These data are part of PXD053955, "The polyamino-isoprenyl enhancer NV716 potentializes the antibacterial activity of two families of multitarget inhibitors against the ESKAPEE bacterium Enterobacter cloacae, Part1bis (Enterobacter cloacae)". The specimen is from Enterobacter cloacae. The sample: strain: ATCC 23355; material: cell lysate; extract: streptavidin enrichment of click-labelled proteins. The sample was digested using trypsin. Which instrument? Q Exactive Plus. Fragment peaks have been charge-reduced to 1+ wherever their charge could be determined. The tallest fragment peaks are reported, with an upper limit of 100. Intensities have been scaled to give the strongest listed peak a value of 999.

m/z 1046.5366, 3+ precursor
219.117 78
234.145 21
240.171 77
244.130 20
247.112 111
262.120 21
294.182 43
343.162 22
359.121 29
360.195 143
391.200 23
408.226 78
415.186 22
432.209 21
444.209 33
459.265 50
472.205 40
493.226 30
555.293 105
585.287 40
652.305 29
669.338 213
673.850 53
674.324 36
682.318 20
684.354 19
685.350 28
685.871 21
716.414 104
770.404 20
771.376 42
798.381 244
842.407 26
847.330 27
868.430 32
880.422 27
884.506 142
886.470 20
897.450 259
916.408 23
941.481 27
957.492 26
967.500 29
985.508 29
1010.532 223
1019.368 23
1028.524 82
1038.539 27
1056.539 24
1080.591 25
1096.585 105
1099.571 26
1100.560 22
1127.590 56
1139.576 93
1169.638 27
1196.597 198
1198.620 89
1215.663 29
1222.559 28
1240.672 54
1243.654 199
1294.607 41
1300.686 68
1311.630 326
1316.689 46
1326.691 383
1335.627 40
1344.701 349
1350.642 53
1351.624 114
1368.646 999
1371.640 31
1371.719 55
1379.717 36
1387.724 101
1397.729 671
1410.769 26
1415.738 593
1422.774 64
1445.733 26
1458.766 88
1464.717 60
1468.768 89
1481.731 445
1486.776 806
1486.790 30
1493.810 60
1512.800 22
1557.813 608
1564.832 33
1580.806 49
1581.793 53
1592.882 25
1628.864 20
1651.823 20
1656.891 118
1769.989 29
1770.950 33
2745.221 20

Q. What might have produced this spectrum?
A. M(+15.99)VLVTRPAPDFTAAAVLGN(+0.98)GEIVENFNFK
ID confidence: confident

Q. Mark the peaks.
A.
219.117 → a2
244.130 → int. TAA
247.112 → b2
262.120 → int. NF
294.182 → y2
343.162 → int. VEN
359.121 → int. GN(+0.98)GE
360.195 → b3
391.200 → y3-17
408.226 → y3
415.186 → int. N(+0.98)GEI
459.265 → b4
555.293 → y4
652.305 → y5-17
669.338 → y5
716.414 → b6
770.404 → b15-18^2
798.381 → y6
880.422 → y7-17
884.506 → b8
897.450 → y7
1010.532 → y8
1096.585 → b10
1139.576 → y9
1196.597 → y10
1215.663 → a11
1243.654 → b11
1294.607 → y11-17
1311.630 → y11
1326.691 → b12-18
1344.701 → b12
1350.642 → y12-18
1351.624 → y12-17
1368.646 → y12
1397.729 → b13-18
1415.738 → b13
1422.774 → b14-64
1464.717 → y13-17
1468.768 → b14-18
1481.731 → y13
1486.776 → b14
1493.810 → b15-64
1557.813 → b15
1580.806 → y14
1592.882 → b16-64
1651.823 → y15
1656.891 → b16

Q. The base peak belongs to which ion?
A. m/z 1368.646 represents y12, namely the last 12 residues (GNGEIVENFNFK), charge 1+.

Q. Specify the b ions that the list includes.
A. b2, b3, b4, b6, b8, b10, b11, b12, b13, b14, b15 and b16.